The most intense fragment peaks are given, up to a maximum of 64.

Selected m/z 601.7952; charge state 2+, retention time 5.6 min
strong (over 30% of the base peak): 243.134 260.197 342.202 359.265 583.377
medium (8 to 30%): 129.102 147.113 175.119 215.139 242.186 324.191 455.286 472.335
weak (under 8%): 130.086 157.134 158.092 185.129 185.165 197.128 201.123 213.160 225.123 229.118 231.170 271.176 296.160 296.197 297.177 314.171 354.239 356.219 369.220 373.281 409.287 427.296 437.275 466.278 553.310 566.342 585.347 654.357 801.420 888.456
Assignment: ADQSFTSPPPR
ID confidence: probable
Other possibilities: none found
Precursor mass error: +2.6 ppm; Bond coverage: 7 of 10; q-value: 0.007; Measured neutral mass: 1201.576 Da; Residues whose order the peaks leave open: A1-Q3
Fragment assignments: 175.119 [y1] | 466.278 [y4] | 654.357 [y6] | 888.456 [y8] | 553.310 [y5] | 801.420 [y7] | 158.092 [y1-NH3] | 369.220 [y3]

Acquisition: Proteins were digested with trypsin. The data come from Orbitrap Fusion Lumos.